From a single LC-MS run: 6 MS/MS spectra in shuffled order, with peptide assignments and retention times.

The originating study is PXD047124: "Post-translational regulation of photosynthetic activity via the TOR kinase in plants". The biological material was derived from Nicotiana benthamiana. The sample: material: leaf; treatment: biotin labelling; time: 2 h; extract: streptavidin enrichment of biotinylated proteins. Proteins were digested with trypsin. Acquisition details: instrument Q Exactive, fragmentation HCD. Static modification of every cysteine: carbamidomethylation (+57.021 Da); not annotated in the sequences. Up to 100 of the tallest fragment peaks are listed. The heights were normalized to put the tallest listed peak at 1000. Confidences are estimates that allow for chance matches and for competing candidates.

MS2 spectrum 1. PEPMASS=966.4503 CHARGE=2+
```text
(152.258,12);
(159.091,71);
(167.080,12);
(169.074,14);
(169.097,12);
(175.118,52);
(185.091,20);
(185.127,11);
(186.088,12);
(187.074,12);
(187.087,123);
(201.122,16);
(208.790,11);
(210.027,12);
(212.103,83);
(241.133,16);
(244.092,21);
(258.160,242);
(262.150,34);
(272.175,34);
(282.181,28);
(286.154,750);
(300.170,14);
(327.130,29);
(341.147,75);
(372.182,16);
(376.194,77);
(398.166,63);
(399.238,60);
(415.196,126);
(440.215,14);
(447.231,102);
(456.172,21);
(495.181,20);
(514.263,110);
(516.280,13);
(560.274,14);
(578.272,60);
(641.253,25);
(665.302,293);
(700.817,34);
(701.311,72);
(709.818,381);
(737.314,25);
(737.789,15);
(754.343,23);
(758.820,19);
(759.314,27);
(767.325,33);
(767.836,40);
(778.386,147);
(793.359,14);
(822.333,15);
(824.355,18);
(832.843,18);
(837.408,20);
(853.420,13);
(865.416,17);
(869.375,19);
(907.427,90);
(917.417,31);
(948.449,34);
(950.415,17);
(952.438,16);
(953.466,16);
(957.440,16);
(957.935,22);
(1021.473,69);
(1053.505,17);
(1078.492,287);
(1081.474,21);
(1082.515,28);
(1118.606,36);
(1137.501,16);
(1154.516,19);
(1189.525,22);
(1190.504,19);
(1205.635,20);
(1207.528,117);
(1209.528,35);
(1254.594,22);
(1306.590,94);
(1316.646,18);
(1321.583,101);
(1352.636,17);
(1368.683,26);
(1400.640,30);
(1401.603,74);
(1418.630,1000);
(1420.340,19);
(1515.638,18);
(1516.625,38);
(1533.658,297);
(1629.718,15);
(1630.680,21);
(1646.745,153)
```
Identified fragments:
* 175.118 = y1 +R
* 262.150 = y2 +S
* 376.194 = y3 +N
* 447.231 = y4 +A
* 578.272 = y5 +M
* 665.302 = y6 +S
* 778.386 = y7 +I
* 907.427 = y8 +E
* 1021.473 = y9 +N
* 1078.492 = y10 +G
* 1207.528 = y11 +E
* 1321.583 = y12 +N
* 1418.630 = y13 +P
* 709.818 = y13^2
* 1533.658 = y14 +D
* 767.325 = y14^2
* 1646.745 = y15 +L
* 286.154 = b2 +VW
* 399.238 = b3 +L
* 514.263 = b4 +D
* 1154.516 = b10
* 1189.525 = y11-18
* 1190.504 = y11-17
* 1401.603 = y13-17
* 700.817 = y13-18^2
* 701.311 = y13-17^2
* 1515.638 = y14-18
* 1516.625 = y14-17
* 758.820 = y14-17^2
* 1629.718 = y15-17
* 258.160 = a2
* 957.440 = precursor-18^2
* 957.935 = precursor-17^2
* 186.088 = int AN
* 201.122 = int IS
* 212.103 = int PN
* 244.092 = int NE
* 272.175 = int WL-28
* 300.170 = int WL
* 327.130 = int DPN
* 341.147 = int PNE
* 398.166 = int PNEG
* 415.196 = int WLD
* 440.215 = int LDPN
* 456.172 = int DPNE
* 641.253 = int PNEGNE
* 159.091 = Imm-W
* 759.314 = y14-17^2 iso1
Proposed sequence: VWLDPNEGNEISMANSR
P(correct): 99%
Recorded at 32.8 min

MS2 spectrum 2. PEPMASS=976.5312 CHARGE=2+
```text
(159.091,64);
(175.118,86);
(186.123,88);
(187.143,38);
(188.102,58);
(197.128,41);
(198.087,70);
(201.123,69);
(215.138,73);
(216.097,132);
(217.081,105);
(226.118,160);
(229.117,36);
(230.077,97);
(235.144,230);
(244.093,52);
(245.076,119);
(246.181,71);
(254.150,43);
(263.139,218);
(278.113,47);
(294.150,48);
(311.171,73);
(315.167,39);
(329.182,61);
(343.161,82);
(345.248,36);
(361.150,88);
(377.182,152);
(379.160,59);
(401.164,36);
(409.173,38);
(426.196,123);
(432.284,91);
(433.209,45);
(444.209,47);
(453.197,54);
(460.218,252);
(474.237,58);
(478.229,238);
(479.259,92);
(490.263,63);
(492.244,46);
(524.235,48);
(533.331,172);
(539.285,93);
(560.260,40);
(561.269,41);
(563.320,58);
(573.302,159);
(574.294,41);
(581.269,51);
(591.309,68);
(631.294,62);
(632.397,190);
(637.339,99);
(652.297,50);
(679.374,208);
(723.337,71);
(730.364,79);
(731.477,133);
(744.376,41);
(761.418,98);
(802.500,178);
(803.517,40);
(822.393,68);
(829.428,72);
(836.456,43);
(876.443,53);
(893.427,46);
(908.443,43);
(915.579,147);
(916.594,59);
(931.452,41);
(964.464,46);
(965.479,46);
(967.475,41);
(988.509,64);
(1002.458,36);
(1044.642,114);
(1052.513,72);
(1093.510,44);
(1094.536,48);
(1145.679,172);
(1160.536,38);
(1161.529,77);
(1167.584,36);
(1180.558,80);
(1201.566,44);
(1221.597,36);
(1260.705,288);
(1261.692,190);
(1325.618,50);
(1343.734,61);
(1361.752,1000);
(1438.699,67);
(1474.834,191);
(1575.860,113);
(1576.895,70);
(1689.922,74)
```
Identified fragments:
* 246.181 = y2 +VK
* 345.248 = y3 +V
* 432.284 = y4 +S
* 533.331 = y5 +T
* 632.397 = y6 +V
* 802.500 = y8 +AV
* 915.579 = y9 +L
* 1044.642 = y10 +E
* 1145.679 = y11 +T
* 1260.705 = y12 +D
* 1361.752 = y13 +T
* 1474.834 = y14 +L
* 1575.860 = y15 +T
* 1689.922 = y16 +N
* 263.139 = b2 +VY
* 377.182 = b3 +N
* 478.229 = b4 +T
* 591.309 = b5 +L
* 908.443 = b8 +TDT
* 1221.597 = b11 +ELA
* 1343.734 = y13-18
* 836.456 = y16-18^2
* 460.218 = b4-18
* 573.302 = b5-18
* 574.294 = b5-17
* 235.144 = a2
* 563.320 = a5
* 187.143 = int TL-28
* 188.102 = int NT-28
* 197.128 = int TL-18
* 198.087 = int NT-18
* 201.123 = int VT
* 215.138 = int TL
* 216.097 = int NT
* 217.081 = int TD
* 278.113 = int YN
* 311.171 = int NTL-18
* 329.182 = int NTL
* 361.150 = int YNT-18
* 379.160 = int YNT
* 492.244 = int YNTL
Proposed sequence: VYNTLTDTELAVVTSVVK
P(correct): 99%
Recorded at 44.4 min

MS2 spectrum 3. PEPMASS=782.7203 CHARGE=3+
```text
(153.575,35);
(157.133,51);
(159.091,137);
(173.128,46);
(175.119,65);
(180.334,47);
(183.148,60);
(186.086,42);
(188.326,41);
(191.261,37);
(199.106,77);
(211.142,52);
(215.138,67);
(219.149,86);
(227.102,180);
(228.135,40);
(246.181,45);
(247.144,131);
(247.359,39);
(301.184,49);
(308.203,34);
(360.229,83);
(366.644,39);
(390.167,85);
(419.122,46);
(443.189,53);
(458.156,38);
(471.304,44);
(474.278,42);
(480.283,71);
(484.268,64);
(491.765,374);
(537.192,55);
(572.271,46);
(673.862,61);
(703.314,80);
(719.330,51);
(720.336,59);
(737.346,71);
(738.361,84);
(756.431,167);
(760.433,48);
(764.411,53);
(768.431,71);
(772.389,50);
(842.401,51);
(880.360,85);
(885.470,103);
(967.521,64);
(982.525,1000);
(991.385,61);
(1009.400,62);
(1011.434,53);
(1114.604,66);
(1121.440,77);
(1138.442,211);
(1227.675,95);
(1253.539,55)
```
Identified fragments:
* 246.181 = y2 +VK
* 480.283 = y4 +SF
* 756.431 = y6 +YL
* 885.470 = y7 +E
* 982.525 = y8 +P
* 491.765 = y8^2
* 247.144 = b2 +VF
* 360.229 = b3 +I
* 720.336 = b6 +MDN
* 880.360 = b7 +C
* 1009.400 = b8 +E
* 1138.442 = b9 +E
* 703.314 = b6-17
* 991.385 = b8-18
* 1121.440 = b9-17
* 219.149 = a2
* 183.148 = int IP-28
* 199.106 = int PE-28
* 211.142 = int IP
* 227.102 = int PE
* 390.167 = int PEY
* 419.122 = int CEE
* 737.346 = int PEYLSF
Proposed sequence: VFIMDNCEELIPEYLSFVK
P(correct): 99%
Recorded at 51.8 min

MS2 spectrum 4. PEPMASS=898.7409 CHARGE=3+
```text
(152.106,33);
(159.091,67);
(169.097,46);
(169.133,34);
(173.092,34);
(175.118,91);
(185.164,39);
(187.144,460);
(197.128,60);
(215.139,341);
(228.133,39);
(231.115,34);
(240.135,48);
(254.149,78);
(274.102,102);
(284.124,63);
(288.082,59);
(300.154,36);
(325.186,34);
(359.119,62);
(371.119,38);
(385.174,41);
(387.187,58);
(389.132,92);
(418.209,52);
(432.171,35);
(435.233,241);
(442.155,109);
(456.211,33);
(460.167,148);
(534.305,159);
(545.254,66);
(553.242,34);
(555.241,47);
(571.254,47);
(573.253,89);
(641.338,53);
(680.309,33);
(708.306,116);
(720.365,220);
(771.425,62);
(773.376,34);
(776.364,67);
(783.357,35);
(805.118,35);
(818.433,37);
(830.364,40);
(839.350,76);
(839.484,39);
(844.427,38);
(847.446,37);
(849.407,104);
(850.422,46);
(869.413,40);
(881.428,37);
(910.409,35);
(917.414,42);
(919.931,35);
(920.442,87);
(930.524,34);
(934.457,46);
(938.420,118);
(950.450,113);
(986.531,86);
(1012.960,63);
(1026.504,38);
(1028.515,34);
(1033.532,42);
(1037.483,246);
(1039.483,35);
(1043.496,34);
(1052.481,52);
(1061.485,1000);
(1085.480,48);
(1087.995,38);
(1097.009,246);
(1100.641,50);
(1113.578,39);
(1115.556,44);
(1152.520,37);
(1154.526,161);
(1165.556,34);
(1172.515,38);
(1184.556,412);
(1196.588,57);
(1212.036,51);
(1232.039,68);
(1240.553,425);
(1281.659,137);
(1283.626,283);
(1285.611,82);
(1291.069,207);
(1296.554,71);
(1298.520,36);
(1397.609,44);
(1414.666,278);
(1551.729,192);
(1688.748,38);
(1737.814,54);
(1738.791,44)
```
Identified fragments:
* 175.118 = y1 +R
* 435.233 = y3 +PY
* 534.305 = y4 +V
* 720.365 = y6 +GE
* 849.407 = y7 +E
* 950.450 = y8 +T
* 1037.483 = y9 +S
* 1184.556 = y10 +F
* 1283.626 = y11 +V
* 1414.666 = y12 +M
* 1551.729 = y13 +H
* 776.364 = y13^2
* 1737.814 = y14 +W
* 869.413 = y14^2
* 919.931 = y15^2 +T
* 1012.960 = y17^2 +GE
* 1061.485 = y18^2 +P
* 1097.009 = y19^2 +A
* 1154.526 = y20^2 +D
* 1212.036 = y21^2 +D
* 1240.553 = y22^2 +G
* 1291.069 = y23^2 +T
* 215.139 = b2 +IT
* 387.187 = b4 +GD
* 573.253 = b6 +DA
* 418.209 = y3-17
* 1052.481 = y18-18^2
* 1087.995 = y19-18^2
* 1232.039 = y22-17^2
* 197.128 = b2-18
* 254.149 = b3-18
* 555.241 = b6-18
* 187.144 = a2
* 545.254 = a6
* 169.097 = int AP
* 231.115 = int MV
* 274.102 = int TGD
* 284.124 = int DAP
* 288.082 = int GDD
* 359.119 = int GDDA
* 385.174 = int PGET
* 389.132 = int TGDD
* 571.254 = int PGETW
* 708.306 = int PGETWH
* 159.091 = Imm-W
Proposed sequence: ITGDDAPGETWHMVFSTEGEVPYR
P(correct): 99%
Recorded at 40.1 min

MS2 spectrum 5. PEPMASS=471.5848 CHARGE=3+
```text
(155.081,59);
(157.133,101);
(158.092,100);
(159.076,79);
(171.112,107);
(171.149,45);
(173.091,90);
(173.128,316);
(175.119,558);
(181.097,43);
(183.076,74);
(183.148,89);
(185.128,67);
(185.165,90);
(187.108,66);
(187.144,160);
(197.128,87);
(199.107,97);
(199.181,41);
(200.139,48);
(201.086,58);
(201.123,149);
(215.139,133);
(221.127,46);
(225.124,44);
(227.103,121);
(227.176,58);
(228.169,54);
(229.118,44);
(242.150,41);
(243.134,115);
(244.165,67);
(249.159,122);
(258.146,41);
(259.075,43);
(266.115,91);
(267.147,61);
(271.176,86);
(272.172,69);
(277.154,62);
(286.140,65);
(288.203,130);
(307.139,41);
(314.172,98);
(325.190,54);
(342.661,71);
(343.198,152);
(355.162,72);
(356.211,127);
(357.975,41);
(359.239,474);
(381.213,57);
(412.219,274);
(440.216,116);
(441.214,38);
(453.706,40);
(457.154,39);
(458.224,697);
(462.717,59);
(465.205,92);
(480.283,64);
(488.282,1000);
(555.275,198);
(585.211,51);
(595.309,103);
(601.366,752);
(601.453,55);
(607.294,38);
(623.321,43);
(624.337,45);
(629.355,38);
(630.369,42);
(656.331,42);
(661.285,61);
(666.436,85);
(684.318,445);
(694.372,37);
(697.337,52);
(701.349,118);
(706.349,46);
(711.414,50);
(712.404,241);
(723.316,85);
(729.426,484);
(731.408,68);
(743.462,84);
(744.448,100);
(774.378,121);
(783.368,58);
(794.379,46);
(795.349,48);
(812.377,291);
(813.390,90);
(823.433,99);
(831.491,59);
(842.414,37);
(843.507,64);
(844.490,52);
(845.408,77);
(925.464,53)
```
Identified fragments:
* 175.119 = y1 +R
* 288.203 = y2 +I
* 359.239 = y3 +A
* 488.282 = y4 +E
* 601.366 = y5 +L
* 729.426 = y6 +Q
* 228.169 = b2 +KV
* 343.198 = b3 +D
* 458.224 = b4 +D
* 555.275 = b5 +P
* 684.318 = b6 +E
* 342.661 = b6^2
* 812.377 = b7 +Q
* 925.464 = b8 +L
* 158.092 = y1-17
* 271.176 = y2-17
* 711.414 = y6-18
* 712.404 = y6-17
* 356.211 = y6-18^2
* 325.190 = b3-18
* 440.216 = b4-18
* 795.349 = b7-17
* 157.133 = int AI-28
* 173.091 = int EA-28
* 183.076 = int EA-18
* 185.128 = int AI
* 199.107 = int PE-28
* 201.086 = int EA
* 215.139 = int LE-28
* 225.124 = int LE-18
* 227.103 = int PE
* 242.150 = int QL
* 243.134 = int LE
* 314.172 = int LEA
* 355.162 = int PEQ
* 457.154 = int DDPE
Proposed sequence: KVDDPEQLEAIR
P(correct): 99%
Recorded at 20.8 min

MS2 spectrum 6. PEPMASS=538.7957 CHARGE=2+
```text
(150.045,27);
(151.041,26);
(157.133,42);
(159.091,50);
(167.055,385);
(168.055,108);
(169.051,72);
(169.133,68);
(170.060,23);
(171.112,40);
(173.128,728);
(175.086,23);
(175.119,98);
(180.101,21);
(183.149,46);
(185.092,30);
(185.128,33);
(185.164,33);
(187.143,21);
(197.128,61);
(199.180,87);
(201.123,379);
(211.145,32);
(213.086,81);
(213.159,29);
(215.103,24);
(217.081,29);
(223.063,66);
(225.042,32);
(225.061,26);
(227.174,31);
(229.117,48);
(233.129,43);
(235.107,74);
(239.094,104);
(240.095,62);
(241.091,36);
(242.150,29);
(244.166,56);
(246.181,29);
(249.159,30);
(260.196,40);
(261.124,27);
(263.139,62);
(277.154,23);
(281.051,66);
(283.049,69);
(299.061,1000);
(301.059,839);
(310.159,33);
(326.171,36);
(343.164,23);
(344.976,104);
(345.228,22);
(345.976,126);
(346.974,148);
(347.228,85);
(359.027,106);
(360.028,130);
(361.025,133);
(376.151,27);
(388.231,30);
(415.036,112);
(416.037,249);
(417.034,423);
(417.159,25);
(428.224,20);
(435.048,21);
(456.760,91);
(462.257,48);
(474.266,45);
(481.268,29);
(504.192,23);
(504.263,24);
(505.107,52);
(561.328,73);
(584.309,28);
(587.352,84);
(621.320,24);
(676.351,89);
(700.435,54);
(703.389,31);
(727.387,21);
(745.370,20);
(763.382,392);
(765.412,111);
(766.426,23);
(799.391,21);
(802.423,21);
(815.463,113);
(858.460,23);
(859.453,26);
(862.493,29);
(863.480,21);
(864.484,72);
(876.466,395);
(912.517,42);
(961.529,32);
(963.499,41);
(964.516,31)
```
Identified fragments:
* 260.196 = y2 +LK
* 347.228 = y3 +S
* 462.257 = y4 +D
* 561.328 = y5 +V
* 676.351 = y6 +D
* 763.382 = y7 +S
* 876.466 = y8 +L
* 201.123 = b2 +SL
* 745.370 = y7-18
* 858.460 = y8-18
* 173.128 = a2
* 417.159 = int SDVD
Proposed sequence: SLLSDVDSLK
P(correct): 99%
Recorded at 32.8 min